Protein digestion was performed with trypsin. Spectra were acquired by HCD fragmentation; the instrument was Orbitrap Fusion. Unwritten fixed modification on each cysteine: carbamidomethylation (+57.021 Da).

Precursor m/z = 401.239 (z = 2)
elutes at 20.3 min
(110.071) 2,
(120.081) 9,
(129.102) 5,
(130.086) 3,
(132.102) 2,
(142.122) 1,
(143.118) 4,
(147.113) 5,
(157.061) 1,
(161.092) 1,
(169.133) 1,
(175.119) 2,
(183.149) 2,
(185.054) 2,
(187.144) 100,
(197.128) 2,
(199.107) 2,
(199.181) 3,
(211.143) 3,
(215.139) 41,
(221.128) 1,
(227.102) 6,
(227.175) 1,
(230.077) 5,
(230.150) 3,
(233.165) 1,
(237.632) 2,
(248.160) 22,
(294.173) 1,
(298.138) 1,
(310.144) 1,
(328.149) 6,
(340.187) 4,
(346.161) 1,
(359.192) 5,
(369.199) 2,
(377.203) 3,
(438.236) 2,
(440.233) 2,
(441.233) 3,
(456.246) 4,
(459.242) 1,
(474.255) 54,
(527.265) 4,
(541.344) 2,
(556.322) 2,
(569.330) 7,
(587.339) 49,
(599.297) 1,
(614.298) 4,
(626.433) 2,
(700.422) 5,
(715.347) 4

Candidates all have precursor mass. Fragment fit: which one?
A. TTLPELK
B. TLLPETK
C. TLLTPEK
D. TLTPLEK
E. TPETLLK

B

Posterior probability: 99%
Annotated peaks:
129.102 → y1-18
130.086 → y1-17
147.113 → y1
183.149 → LP-28 internal
187.144 → a2
197.128 → b2-18
199.107 → PE-28 internal
199.181 → LL-28 internal
211.143 → LP internal
215.139 → b2
227.102 → PE internal
227.175 → LL internal
230.150 → y2-18
237.632 → y4^2
248.160 → y2
294.173 → y5^2
328.149 → PET internal
340.187 → LPE internal
359.192 → y3-18
377.203 → y3
441.233 → LPET internal
456.246 → y4-18
474.255 → y4
569.330 → y5-18
587.339 → y5
700.422 → y6